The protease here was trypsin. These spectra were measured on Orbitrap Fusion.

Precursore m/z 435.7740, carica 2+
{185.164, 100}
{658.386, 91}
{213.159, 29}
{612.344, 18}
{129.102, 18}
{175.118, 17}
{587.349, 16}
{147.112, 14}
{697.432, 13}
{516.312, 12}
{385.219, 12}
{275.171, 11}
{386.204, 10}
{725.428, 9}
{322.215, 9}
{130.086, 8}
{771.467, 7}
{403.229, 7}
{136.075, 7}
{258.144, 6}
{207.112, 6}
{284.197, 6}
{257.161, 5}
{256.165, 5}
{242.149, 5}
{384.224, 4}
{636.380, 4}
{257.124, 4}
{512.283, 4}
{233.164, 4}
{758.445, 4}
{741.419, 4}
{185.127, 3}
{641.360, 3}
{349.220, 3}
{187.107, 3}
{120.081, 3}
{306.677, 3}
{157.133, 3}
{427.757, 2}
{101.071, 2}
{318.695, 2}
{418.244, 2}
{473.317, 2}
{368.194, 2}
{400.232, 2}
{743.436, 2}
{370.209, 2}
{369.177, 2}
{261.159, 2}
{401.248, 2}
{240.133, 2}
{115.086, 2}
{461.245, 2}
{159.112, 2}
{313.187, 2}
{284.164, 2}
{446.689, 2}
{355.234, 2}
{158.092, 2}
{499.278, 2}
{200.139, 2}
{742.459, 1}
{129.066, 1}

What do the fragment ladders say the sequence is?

Precursor: m/z 435.7740; charge: 2+; neutral mass: 869.533 Da.

y ions, from the C-terminus, starting at water plus a proton (19.018):
y1 147.112: +128.094 = K
y2 275.171: +128.059 = Q
y3 403.229: +128.058 = Q
y4 516.312: +113.083 = L/I
y5 587.349: +71.037 = A
y6 658.386: +71.037 = A
y7 771.467: +113.081 = L/I
The gap from the last y ion to the whole peptide (MH+) is 99.07, which corresponds to V

We read the b series from the N-terminus, starting from a proton (1.007):
b2 213.159: +212.152 = perhaps L/I + V (order unknown)
b3 284.197: +71.038 = A
b4 355.234: +71.037 = A

The peptide comes out as VIAAIQQK, calculated mass 869.533 Da. Telling L from I takes more than these masses.

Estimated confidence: 0.99
Fragment assignments: 101.071 -> Q immonium, 129.102 -> y1-H2O+, 130.086 -> y1-NH3+, 147.112 -> y1+, 157.133 -> internal IA-CO, 185.127 -> internal IA, 185.164 -> a2+, 213.159 -> b2+, 242.149 -> internal IQ, 256.165 -> internal IAA, 257.124 -> internal QQ, 257.161 -> y2-H2O+, 258.144 -> y2-NH3+, 275.171 -> y2+, 284.197 -> b3+, 313.187 -> internal AIQ, 355.234 -> b4+, 370.209 -> internal IQQ, 384.224 -> internal AAIQ, 386.204 -> y3-NH3+, 403.229 -> y3+, 516.312 -> y4+, 587.349 -> y5+, 641.360 -> y6-NH3+, 658.386 -> y6+, 771.467 -> y7+
Further peaks fit a co-eluting peptide: IDRLNIK, charge 2, m/z 436.27; its peaks: 385.219 -> b3+, 612.344 -> b5+, 725.428 -> b6+, 758.445 -> y6+